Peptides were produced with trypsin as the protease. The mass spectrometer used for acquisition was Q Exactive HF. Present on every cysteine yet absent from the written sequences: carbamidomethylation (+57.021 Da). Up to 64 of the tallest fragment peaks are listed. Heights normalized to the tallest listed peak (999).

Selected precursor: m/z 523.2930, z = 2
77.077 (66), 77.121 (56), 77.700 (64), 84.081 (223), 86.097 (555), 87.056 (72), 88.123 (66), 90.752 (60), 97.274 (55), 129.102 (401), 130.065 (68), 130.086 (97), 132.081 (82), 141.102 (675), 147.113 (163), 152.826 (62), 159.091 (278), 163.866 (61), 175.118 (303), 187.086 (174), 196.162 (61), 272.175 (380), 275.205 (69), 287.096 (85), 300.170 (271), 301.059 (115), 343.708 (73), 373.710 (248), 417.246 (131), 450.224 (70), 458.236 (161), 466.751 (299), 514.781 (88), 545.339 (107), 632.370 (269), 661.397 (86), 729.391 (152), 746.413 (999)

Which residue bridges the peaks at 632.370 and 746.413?
Spacing 114.043 -> asparagine (N), residue mass 114.043.

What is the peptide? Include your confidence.
LWNSKLER
Confidence: firm, 99%

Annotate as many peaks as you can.
y6 = 746.413, Imm-L/I = 86.097, a2 = 272.175, y1 = 175.118, y7²⁺ = 466.751, Imm-W = 159.091, b2 = 300.170, y5 = 632.370, y6²⁺ = 373.710, Imm-K-NH3 = 84.081, y7-NH3²⁺ = 458.236, y6-NH3 = 729.391, y3 = 417.246, y4 = 545.339, precursor-NH3²⁺ = 514.781, Imm-N = 87.056

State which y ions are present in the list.
y1, y3, y4, y5, y6 and y7.

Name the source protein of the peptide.
General stress protein (BATR1942_20825, A0ABM5M4J8), residues 98 to 105.

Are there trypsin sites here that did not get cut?
1: after K5.

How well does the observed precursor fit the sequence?
By calculation the m/z is 523.2931, which means an error of -0.2 ppm.